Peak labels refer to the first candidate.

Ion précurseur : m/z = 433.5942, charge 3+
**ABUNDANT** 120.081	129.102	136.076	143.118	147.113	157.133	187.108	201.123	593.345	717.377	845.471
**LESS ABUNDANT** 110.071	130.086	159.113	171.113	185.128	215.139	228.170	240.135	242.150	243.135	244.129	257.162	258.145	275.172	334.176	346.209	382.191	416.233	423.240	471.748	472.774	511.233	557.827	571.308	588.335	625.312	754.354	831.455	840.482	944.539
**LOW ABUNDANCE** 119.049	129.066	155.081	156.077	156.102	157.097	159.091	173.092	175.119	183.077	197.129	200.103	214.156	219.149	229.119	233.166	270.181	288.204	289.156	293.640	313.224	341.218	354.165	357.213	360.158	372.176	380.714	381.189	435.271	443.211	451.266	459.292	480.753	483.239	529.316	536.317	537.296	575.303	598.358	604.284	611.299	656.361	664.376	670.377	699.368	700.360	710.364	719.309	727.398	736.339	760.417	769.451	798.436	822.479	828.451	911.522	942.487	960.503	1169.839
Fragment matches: [(147.113, "y1"), (275.172, "y2"), (346.209, "y3"), (459.292, "y4"), (588.335, "y5"), (717.377, "y6"), (845.471, "y7"), (423.240, "y7^2"), (944.539, "y8"), (472.774, "y8^2"), (529.316, "y9^2"), (557.827, "y10^2"), (593.345, "y11^2"), (185.128, "b2"), (242.150, "b3"), (840.482, "b8"), (129.102, "y1-H2O"), (130.086, "y1-NH3"), (257.162, "y2-H2O"), (258.145, "y2-NH3"), (571.308, "y5-NH3"), (699.368, "y6-H2O"), (828.451, "y7-NH3"), (822.479, "b8-H2O"), (157.133, "a2"), (214.156, "a3"), (270.181, "internal GIV"), (341.218, "internal AGIV"), (354.165, "internal EEL-H2O"), (357.213, "internal VKE"), (372.176, "internal EEL"), (443.211, "internal EELA")]
Assignment: IAGIVKEELAQK
Reliability: 99%
PTMs: none
Elemental formula: C58H103N15O18
Error: +0.2 ppm
Matched intensity: 47%
Cleavages seen: 11 of 11
Observed mass: 1297.761 Da

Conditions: Enzyme used for proteolysis: trypsin. Acquisition: HCD on Orbitrap Exploris 480.